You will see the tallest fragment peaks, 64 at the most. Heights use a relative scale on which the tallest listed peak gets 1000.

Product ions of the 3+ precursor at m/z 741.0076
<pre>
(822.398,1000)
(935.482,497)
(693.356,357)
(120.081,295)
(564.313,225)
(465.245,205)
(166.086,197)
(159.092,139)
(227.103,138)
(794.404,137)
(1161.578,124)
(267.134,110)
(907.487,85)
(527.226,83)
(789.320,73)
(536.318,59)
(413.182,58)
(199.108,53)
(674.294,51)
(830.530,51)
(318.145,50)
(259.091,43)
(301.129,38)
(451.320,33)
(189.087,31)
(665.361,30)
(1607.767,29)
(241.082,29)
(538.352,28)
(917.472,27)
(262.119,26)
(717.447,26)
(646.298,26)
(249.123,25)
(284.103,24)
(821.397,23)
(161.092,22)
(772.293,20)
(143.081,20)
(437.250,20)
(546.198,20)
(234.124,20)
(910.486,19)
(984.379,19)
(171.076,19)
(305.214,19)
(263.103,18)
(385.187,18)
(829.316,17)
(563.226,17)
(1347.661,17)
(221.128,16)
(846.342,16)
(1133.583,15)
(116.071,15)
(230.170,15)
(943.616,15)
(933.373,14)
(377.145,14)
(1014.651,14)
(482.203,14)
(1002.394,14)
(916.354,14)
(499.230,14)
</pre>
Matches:
* (+304.21)-C(+57.02)VEELPEWNFDGSSTF 0.99
Modified residues: a TMTpro tag on the N-terminus and carbamidomethylation on C1; Error: +0.2 ppm; Bond coverage: 9 of 15; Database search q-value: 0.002; Stretches of unproven order: P6-E7, N9-S14
Peak annotations: {"822.398": "b4", "935.482": "b5", "693.356": "b3", "120.081": "imm F", "564.313": "b2", "465.245": "b1", "166.086": "y1", "159.092": "imm W", "227.103": "int(PE)", "794.404": "a4", "1161.578": "b7", "267.134": "y2", "907.487": "a5", "527.226": "int(PEWN)", "789.320": "int(PEWNFD)", "536.318": "a2", "413.182": "int(PEW)", "199.108": "int(PE-CO)", "674.294": "int(PEWNF)", "259.091": "int(EE)", "301.129": "int(WN)", "189.087": "int(ST)", "665.361": "a3", "241.082": "int(EE-H2O)", "917.472": "b5-H2O", "262.119": "int(NF)", "249.123": "y2-H2O", "161.092": "int(ST-CO)", "437.250": "a1", "234.124": "int(NF-CO)", "171.076": "int(ST-H2O)", "305.214": "intact tag", "263.103": "int(FD)", "563.226": "int(WNFD)", "1347.661": "b8", "1133.583": "a7", "377.145": "int(NFD)"}

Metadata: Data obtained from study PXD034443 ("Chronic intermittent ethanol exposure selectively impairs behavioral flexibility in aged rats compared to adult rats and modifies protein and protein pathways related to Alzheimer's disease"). Species of origin: Rattus norvegicus. Recorded for this sample: material: hippocampus; time: young adult (8 weeks old at start); tmt mix: ethanol gavage and water gavage rats; fraction: 15. Enzyme used for proteolysis: trypsin. The instrument in this experiment was Q Exactive HF.